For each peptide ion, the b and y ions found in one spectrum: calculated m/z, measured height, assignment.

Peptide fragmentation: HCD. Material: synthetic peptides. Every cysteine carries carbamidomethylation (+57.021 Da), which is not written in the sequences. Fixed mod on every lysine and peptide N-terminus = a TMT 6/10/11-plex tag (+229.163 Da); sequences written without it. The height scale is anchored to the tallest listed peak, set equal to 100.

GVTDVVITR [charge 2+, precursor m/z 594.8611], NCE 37
```text
175.119 / 35% <y1>
276.167 / 7% <y2>
287.192 / 11% <b1>
386.260 / 9% <b2>
389.251 / 4% <y3>
487.308 / 5% <b3>
488.319 / 5% <y4>
587.388 / 68% <y5>
602.335 / 100% <b4>
701.403 / 76% <b5>
702.414 / 17% <y6>
800.472 / 69% <b6>
803.462 / 13% <y7>
902.531 / 6% <y8>
913.556 / 17% <b7>
```

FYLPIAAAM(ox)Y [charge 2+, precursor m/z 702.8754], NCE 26
```text
329.117 / 79% <y2>
400.154 / 29% <y3>
471.191 / 14% <y4>
540.302 / 16% <b2>
542.228 / 11% <y5>
653.386 / 80% <b3>
752.365 / 6% <y7>
863.523 / 83% <b5>
934.560 / 100% <b6>
1005.597 / 97% <b7>
1076.634 / 100% <b8>
```

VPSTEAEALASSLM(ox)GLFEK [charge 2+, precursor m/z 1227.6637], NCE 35
```text
329.239 / 100% <b1>
376.276 / 32% <y1>
426.291 / 2% <b2>
505.318 / 16% <y2>
513.323 / 6% <b3>
614.371 / 3% <b4>
652.387 / 24% <y3>
743.414 / 16% <b5>
765.471 / 6% <y4>
814.451 / 10% <b6>
822.492 / 24% <y5>
943.493 / 19% <b7>
969.528 / 8% <y6>
1014.531 / 24% <b8>
1063.548 / 3% <y18++>
1082.612 / 5% <y7>
1127.615 / 24% <b9>
1169.644 / 6% <y8>
1198.652 / 23% <b10>
1256.676 / 11% <y9>
1285.684 / 10% <b11>
1327.713 / 15% <y10>
1372.716 / 5% <b12>
1440.797 / 5% <y11>
1485.800 / 5% <b13>
1511.834 / 3% <y12>
1632.835 / 2% <b14>
1711.914 / 5% <y14>
```

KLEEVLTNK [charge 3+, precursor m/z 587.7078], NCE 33
```text
294.218 / 12% <b1++>
296.187 / 4% <y3++>
350.760 / 12% <b2++>
352.729 / 3% <y4++>
376.276 / 20% <y1>
415.281 / 39% <b3++>
479.802 / 97% <b4++>
490.319 / 34% <y2>
529.337 / 100% <b5++>
585.879 / 71% <b6++>
591.366 / 55% <y3>
636.402 / 19% <b7++>
693.424 / 5% <b8++>
704.450 / 24% <y4>
803.519 / 58% <y5>
829.555 / 2% <b3>
932.561 / 6% <y6>
958.597 / 3% <b4>
1057.666 / 4% <b5>
1061.604 / 3% <y7>
1170.750 / 2% <b6>
```

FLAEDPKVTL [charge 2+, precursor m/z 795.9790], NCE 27
```text
377.239 / 22% <b1>
490.323 / 18% <b2>
561.360 / 9% <b3>
630.374 / 14% <b7++>
679.908 / 48% <b8++>
690.402 / 11% <b4>
730.432 / 28% <b9++>
786.529 / 100% <y5>
805.429 / 98% <b5>
901.556 / 6% <y6>
1030.598 / 4% <y7>
1101.635 / 6% <y8>
1214.719 / 6% <y9>
```